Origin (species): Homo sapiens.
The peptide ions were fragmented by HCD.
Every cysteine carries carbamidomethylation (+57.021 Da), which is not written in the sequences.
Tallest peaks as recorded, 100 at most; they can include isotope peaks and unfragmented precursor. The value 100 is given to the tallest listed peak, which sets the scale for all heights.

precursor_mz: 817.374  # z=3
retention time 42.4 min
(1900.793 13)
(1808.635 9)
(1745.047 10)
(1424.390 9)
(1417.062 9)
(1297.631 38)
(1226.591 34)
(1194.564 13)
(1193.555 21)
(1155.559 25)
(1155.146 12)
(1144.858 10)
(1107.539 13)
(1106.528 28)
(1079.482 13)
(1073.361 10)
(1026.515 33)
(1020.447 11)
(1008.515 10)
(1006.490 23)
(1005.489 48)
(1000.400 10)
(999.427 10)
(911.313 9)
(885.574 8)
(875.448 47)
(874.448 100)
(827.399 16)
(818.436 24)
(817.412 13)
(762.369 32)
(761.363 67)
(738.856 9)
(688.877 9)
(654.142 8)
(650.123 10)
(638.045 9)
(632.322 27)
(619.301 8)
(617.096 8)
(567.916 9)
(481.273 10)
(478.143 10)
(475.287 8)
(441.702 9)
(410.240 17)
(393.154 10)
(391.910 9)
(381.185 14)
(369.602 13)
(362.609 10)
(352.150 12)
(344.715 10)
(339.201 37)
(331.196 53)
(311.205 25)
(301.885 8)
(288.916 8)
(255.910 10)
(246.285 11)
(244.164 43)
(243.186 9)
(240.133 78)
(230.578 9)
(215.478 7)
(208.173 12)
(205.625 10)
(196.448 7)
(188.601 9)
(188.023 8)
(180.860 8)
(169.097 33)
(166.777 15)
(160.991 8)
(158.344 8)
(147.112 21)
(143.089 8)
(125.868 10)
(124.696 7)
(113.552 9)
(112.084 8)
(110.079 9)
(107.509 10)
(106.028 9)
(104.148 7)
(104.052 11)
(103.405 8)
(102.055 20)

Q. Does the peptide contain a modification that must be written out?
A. No modification to report.

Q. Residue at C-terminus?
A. Lysine (K).

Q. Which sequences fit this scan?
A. KDHFGLEGDEESTMLEDSVSPK (0.99)

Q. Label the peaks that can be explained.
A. imm. E (102.055) | imm. M (104.052) | y1 (147.112) | y2 (244.164) | y3 (331.196) | b3 (381.185) | y6 (632.322) | y7 (761.363) | y7 iso1 (762.369) | b7 (827.399) | y8 (874.448) | y8 iso1 (875.448) | y9 (1005.489) | y9 iso1 (1006.490) | y10 (1106.528) | y10 iso1 (1107.539) | y11 (1193.555) | y11 iso1 (1194.564)

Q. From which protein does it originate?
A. Talin-1 (TLN1, Q9Y490), residues 406 to 427.